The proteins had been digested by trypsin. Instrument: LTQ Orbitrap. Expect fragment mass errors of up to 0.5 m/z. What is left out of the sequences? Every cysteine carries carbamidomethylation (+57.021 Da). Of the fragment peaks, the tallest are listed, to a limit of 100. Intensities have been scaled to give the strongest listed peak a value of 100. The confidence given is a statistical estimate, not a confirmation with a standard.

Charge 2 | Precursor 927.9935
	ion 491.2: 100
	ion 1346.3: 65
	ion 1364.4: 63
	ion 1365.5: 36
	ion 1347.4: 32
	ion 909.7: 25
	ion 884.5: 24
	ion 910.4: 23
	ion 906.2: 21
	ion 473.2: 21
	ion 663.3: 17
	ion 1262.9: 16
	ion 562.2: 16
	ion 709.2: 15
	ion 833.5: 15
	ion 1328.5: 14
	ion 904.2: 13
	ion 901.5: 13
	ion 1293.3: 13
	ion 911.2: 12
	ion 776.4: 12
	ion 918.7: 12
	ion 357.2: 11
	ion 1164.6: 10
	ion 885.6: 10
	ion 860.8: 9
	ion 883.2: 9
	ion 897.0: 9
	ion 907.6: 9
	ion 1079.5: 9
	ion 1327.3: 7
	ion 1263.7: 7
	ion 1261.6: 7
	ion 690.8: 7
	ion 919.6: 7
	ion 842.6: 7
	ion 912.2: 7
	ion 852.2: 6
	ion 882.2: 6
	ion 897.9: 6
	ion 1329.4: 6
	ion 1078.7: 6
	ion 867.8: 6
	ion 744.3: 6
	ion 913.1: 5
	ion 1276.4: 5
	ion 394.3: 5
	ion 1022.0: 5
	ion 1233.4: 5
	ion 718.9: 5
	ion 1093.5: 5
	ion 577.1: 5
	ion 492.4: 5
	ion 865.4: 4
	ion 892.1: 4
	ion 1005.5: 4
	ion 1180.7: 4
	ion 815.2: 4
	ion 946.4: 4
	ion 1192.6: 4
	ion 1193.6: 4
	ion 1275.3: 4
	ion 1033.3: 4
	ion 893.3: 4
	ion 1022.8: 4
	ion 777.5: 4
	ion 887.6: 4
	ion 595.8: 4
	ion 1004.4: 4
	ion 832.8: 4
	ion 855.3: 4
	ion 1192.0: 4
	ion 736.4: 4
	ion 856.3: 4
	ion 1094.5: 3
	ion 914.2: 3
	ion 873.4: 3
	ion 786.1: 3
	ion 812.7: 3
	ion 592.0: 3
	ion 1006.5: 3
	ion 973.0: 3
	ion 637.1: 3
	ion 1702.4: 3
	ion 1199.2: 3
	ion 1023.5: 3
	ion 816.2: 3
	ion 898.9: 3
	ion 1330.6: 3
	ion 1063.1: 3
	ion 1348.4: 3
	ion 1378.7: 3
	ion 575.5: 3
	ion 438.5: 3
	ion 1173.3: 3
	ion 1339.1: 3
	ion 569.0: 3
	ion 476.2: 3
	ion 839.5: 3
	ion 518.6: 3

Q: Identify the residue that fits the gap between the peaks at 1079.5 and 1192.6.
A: Delta = 113.1; match: leucine or isoleucine (L/I) (residue mass 113.1).

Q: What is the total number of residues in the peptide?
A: It contains 18 residues.

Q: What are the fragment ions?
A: y4 = 394.3, y5 = 491.2, y6 = 562.2, y7 = 663.3, y8 = 776.4, y9 = 833.5, y10 = 946.4, y11 = 1093.5, y12 = 1164.6, b10 = 1079.5, b11 = 1192.6, y5-H2O = 473.2, b7-H2O = 744.3, b9-H2O = 1004.4, b9-NH3 = 1005.5, prec-H2O^2 = 918.7, y5+i = 492.4, y8+i = 777.5, b9-NH3+i = 1006.5, y11+i = 1094.5

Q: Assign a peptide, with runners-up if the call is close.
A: ENNAVYAFLGLTAPPGSK[Label:13C(6)] (99%)

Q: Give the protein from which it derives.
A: Adapter Sh3bgrl (Sh3bgrl, Q9JJU8), residues 87 to 104.

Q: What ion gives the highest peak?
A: m/z: 491.2 | Ion: y5 | Description: the last 5 residues (PPGSK), charge 1+

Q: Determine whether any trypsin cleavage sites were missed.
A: Count: 0.